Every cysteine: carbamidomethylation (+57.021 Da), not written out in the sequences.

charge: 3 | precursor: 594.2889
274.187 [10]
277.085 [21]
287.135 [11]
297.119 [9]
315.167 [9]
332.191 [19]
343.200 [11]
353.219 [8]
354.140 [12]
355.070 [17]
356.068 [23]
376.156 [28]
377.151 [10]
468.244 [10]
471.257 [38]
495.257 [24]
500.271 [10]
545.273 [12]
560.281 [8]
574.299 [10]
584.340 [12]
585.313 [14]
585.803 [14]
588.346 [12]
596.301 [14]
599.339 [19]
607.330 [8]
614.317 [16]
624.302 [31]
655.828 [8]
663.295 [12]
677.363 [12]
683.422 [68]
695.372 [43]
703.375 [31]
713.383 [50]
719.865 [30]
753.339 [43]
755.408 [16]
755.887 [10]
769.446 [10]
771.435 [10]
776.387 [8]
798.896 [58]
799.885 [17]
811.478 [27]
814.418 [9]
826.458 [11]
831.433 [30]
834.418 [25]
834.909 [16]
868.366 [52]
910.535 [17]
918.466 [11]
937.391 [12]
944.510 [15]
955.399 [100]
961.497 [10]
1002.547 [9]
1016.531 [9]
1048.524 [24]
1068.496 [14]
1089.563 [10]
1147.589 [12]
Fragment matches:
ion	m/z
y3 +NAK	332.191
y4 +Y	495.257
y5 +E	624.302
y6 +E	753.339
y7 +D	868.366
y8 +S	955.399
y9 +L	1068.496
b6	614.317
b7 +V	713.383
b8 +L	826.458
y3-NH3	315.167
y8-H2O	937.391
b3-H2O	353.219
b4-H2O	468.244
b6-H2O	596.301
b7-H2O	695.372
Potential peptides: {"ELKDAGVLSDEEYNAK": "secure, 99%"}
Modifications: none; Error: -4.4 ppm; Matched intensity: 36%; Cleavages seen: 8 of 15; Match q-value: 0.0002; Measured neutral mass: 1779.845 Da; Order taken from the database: E1-G6, N14-K16
Another precursor seems to contribute: LASAGAYVSGKLGDDGATK, charge 3, m/z 594.31; its peaks: b4 343.200, b6 471.257, y7 663.295, y10 961.497, y11 1048.524, y12 1147.589

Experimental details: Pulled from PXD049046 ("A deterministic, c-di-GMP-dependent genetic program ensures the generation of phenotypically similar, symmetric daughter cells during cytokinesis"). Origin (species): Myxococcus xanthus. Conditions of this sample: material: cells; treatment: biotin 100 µM and cephalexin 35 µg/ml; time: 4 h; medium: 1% CTT liquid medium; extract: streptavidin enrichment of biotinylated proteins, on-bead tryptic digest. Protein cleavage by trypsin. The fragmentation method was HCD, and the measurements were made on Orbitrap Exploris 480.